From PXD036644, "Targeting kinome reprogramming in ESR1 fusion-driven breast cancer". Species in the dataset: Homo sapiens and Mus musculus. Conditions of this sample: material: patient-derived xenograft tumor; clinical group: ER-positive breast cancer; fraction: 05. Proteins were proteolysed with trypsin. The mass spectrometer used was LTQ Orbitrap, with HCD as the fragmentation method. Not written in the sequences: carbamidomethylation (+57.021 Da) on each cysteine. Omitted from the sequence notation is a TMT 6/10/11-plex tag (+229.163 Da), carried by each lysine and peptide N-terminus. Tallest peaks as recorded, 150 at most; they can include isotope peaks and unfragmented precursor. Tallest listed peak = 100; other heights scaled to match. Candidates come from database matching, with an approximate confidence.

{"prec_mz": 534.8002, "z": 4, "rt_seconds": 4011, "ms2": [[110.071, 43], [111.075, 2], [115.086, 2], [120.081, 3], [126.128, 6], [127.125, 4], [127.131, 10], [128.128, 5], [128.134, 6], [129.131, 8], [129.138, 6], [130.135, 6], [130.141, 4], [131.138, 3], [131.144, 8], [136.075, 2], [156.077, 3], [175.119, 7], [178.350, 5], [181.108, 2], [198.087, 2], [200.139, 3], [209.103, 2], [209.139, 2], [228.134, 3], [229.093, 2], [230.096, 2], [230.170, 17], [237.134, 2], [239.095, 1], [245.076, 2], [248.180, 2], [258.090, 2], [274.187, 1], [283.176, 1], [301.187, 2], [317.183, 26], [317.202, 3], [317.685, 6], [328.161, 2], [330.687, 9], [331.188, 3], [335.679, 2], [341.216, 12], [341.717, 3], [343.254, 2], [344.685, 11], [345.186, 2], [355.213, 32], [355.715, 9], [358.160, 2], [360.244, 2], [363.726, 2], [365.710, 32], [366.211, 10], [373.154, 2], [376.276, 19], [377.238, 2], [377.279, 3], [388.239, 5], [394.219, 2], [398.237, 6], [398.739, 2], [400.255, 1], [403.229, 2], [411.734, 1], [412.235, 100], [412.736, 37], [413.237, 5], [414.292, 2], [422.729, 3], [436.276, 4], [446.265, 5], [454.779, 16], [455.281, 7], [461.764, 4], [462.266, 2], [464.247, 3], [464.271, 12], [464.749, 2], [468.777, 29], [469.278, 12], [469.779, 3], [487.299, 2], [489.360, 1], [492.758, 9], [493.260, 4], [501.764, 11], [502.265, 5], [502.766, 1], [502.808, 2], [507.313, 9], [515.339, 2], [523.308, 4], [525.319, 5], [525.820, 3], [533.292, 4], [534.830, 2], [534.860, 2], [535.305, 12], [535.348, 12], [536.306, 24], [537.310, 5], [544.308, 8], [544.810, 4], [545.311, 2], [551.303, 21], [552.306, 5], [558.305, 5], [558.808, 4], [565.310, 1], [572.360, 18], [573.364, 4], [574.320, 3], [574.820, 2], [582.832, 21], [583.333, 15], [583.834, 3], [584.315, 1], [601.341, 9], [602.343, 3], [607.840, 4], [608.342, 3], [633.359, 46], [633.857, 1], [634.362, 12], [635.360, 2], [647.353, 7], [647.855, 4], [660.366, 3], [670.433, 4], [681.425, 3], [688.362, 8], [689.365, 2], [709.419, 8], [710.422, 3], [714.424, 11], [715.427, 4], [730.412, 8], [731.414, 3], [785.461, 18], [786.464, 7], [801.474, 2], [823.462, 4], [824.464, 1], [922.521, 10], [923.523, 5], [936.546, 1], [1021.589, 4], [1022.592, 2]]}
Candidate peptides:
1) IATGHNIIDELPPCK, near certain
PTMs: only the fixed ones
Theoretical neutral mass: 2135.1815 Da
Share of listed intensity explained: 61%
Cleavages seen: 13 of 14
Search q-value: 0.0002
Protein: Synaptophysin-like protein 1 (SYPL1, Q16563)
Residues: 180-194
Neutral mass: 2135.172 Da
Residues the ladder does not order: P13-C14
Ion assignments:
110.071  H immonium
111.075  H immonium+i
126.128  tag reporter
127.125  tag reporter
127.131  tag reporter
128.128  tag reporter
128.134  tag reporter
129.131  tag reporter
129.138  tag reporter
130.135  tag reporter
130.141  tag reporter
131.138  tag reporter
131.144  tag reporter
200.139  NI-CO internal
228.134  NI internal
230.096  PC-CO internal
230.170  intact tag
245.076  DE internal
258.090  PC internal
317.183  y3²⁺
317.685  y3²⁺+i
341.216  NII internal
343.254  b1
355.213  b5²⁺
355.715  b5²⁺+i
358.160  IDE internal
365.710  y4²⁺
366.211  y4²⁺+i
376.276  y1
377.279  y1+i
403.229  b6-H2O²⁺
412.235  b6²⁺
412.736  b6²⁺+i
413.237  b6²⁺+2i
414.292  b2
468.777  b7²⁺
469.278  b7²⁺+i
469.779  b7²⁺+2i
515.339  b3
525.319  b8²⁺
525.820  b8²⁺+i
572.360  b4
573.364  b4+i
574.320  b9-NH3²⁺
574.820  b9-NH3²⁺+i
582.832  b9²⁺
583.333  b9²⁺+i
583.834  b9²⁺+2i
633.359  y3
634.362  y3+i
635.360  y3+2i
647.353  b10²⁺
647.855  b10²⁺+i
681.425  a5
709.419  b5
710.422  b5+i
730.412  y4
731.414  y4+i
823.462  b6
824.464  b6+i
936.546  b7